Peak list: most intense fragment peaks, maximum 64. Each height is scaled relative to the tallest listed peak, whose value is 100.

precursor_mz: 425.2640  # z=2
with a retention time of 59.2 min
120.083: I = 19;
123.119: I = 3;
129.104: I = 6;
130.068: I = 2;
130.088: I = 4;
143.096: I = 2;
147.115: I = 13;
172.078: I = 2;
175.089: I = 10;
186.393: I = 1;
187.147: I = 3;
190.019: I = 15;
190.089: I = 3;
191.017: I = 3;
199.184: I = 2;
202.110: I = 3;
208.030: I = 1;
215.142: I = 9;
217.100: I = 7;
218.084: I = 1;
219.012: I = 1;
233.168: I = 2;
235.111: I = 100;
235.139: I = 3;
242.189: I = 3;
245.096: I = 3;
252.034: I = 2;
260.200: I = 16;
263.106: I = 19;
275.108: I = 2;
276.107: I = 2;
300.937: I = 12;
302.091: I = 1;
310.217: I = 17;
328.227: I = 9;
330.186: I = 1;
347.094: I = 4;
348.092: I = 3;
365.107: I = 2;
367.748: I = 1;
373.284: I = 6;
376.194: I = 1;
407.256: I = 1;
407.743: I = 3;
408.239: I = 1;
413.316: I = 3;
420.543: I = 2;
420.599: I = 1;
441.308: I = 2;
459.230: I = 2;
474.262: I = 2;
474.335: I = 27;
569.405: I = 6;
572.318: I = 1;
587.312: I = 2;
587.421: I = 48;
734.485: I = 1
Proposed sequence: DFLTLLK
Confidence: 0.99
PTMs: none
Theoretical neutral mass: 848.5008 Da
Mass error: +14.9 ppm
Backbone bonds with an ion: 6 of 6
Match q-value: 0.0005
Observed mass: 848.513 Da
Stretches of unproven order: none
Explained peaks: 147.115 -> y1; 260.200 -> y2; 373.284 -> y3; 474.335 -> y4; 587.421 -> y5; 734.485 -> y6; 367.748 -> y6++; 263.106 -> b2; 376.194 -> b3; 129.104 -> y1-H2O; 130.088 -> y1-NH3; 242.189 -> y2-H2O; 569.405 -> y5-H2O; 245.096 -> b2-H2O; 459.230 -> b4-H2O; 572.318 -> b5-H2O; 235.111 -> a2; 187.147 -> internal LT-CO; 215.142 -> internal LT; 310.217 -> internal LTL-H2O; 328.227 -> internal LTL; 120.083 -> immonium F

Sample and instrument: The sample: material: bacterial cells; medium: meat simulation medium; time: exponential growth phase. Protein digestion was performed with trypsin. Instrument = Q Exactive HF-X; fragmentation = HCD.